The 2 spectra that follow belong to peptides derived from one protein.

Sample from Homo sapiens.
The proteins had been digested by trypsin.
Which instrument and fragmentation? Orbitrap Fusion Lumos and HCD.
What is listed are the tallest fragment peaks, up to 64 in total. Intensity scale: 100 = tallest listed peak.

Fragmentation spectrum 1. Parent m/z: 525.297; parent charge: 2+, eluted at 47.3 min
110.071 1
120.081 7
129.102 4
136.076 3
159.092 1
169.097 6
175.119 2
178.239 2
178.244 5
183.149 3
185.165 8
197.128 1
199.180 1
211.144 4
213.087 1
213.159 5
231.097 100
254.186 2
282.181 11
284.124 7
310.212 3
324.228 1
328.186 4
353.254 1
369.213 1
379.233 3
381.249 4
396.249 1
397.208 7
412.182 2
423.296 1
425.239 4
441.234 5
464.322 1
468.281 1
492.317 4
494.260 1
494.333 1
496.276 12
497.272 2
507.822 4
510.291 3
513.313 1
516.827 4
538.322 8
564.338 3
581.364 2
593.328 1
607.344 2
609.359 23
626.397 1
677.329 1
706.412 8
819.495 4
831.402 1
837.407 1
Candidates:
#1 VLDPAIPIPD, 99%
Interpreted peaks: [(169.097, "int(PA)"), (183.149, "int(IP-CO)"), (185.165, "a(2)"), (211.144, "int(IP)"), (213.087, "y(2)-H2O"), (213.159, "b(2)"), (231.097, "y(2)"), (282.181, "int(PAI)"), (284.124, "int(DPA)"), (324.228, "int(IPI)"), (328.186, "b(3)"), (379.233, "int(PAIP)"), (397.208, "int(LDPA)"), (425.239, "b(4)"), (441.234, "y(4)"), (468.281, "a(5)"), (492.317, "int(PAIPI)"), (496.276, "b(5)"), (581.364, "a(6)"), (607.344, "y(6)-H2O"), (609.359, "b(6)"), (706.412, "b(7)"), (819.495, "b(8)")]

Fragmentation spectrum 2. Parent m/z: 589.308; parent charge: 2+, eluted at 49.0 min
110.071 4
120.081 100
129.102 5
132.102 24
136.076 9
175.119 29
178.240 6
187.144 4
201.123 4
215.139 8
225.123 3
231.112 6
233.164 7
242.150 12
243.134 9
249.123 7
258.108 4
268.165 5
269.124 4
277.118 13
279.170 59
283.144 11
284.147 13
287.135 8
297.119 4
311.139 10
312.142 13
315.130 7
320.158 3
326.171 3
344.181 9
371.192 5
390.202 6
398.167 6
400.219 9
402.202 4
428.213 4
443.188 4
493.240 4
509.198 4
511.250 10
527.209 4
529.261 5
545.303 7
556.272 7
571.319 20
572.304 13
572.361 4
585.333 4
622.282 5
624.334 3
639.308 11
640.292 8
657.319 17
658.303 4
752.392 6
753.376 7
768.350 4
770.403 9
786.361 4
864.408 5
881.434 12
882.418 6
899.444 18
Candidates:
#1 LQEGQTLEFL, 99%
Interpreted peaks: [(120.081, "immonium F"), (132.102, "y(1)"), (187.144, "int(TL-CO)"), (215.139, "int(TL)"), (225.123, "b(2)-NH3"), (242.150, "b(2)"), (243.134, "int(LE)"), (249.123, "int(EF-CO)"), (258.108, "int(QE)"), (269.124, "int(GQT-H2O)"), (277.118, "int(EF)"), (279.170, "y(2)"), (287.135, "int(GQT)"), (297.119, "int(QEG-H2O)"), (315.130, "int(QEG)"), (326.171, "int(TLE-H2O)"), (344.181, "int(TLE)"), (371.192, "b(3)"), (390.202, "y(3)-H2O"), (400.219, "a(4)"), (428.213, "b(4)"), (443.188, "int(QEGQ)"), (556.272, "b(5)"), (639.308, "b(6)-H2O"), (640.292, "b(6)-NH3"), (657.319, "b(6)"), (752.392, "b(7)-H2O"), (753.376, "b(7)-NH3"), (770.403, "b(7)"), (881.434, "b(8)-H2O"), (882.418, "b(8)-NH3"), (899.444, "b(8)")]

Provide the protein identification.
Laminin subunit beta-2 (LAMB2, P55268).